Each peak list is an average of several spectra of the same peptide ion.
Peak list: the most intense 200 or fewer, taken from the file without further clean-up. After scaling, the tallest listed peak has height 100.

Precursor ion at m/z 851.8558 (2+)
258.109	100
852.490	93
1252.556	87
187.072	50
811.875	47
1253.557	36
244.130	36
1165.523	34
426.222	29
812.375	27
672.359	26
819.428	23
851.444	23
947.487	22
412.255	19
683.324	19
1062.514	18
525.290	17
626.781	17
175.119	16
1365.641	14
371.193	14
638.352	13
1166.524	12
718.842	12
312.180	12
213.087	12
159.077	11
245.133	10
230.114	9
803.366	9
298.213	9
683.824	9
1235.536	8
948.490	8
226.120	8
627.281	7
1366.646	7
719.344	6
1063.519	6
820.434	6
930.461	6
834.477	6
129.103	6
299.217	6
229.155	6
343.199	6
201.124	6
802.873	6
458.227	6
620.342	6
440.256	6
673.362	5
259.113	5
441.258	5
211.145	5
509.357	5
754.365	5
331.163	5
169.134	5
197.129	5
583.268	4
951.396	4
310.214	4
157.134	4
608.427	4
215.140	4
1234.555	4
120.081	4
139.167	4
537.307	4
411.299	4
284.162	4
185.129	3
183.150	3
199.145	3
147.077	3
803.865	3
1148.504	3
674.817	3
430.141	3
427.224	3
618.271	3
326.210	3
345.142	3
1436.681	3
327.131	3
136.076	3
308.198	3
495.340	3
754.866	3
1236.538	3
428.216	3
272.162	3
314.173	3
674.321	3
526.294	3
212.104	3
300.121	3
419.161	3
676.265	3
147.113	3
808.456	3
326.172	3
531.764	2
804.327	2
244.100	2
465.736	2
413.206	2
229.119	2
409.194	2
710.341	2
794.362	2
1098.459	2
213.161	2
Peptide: DAALSC(ph)DQFFVNHR (99%)
Modified residues: phosphorylation on C6
Elemental formula: C70H104N21O25PS
Monoisotopic mass: 1701.6971 Da
Share of listed intensity explained: 37%
Source protein: Small ribosomal subunit protein uS2 (rpsB, P0A7V0)
Protein positions: 82-95
Stretches of unproven order: D1-A2
Explained peaks: {"175.119": "y1", "312.180": "y2", "426.222": "y3", "525.290": "y4", "672.359": "y5", "819.428": "y6", "947.487": "y7", "1062.514": "y8", "531.764": "y8²⁺", "187.072": "b2", "258.109": "b3", "371.193": "b4", "458.227": "b5", "409.194": "y3-NH3", "930.461": "y7-NH3", "465.736": "y7-NH3²⁺", "159.077": "a2", "230.114": "a3", "343.199": "a4", "802.873": "parent-H3PO4²⁺", "157.134": "int. AL-CO", "185.129": "int. AL", "201.124": "int. LS", "272.162": "int. ALS", "120.081": "imm F", "259.113": "b3+i", "427.224": "y3+i", "526.294": "y4+i", "673.362": "y5+i", "803.366": "parent-H3PO4²⁺+i", "803.865": "parent-H3PO4²⁺+2i", "820.434": "y6+i", "948.490": "y7+i", "1063.519": "y8+i"}

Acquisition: Sample species: Escherichia coli. Peptides were fragmented with HCD.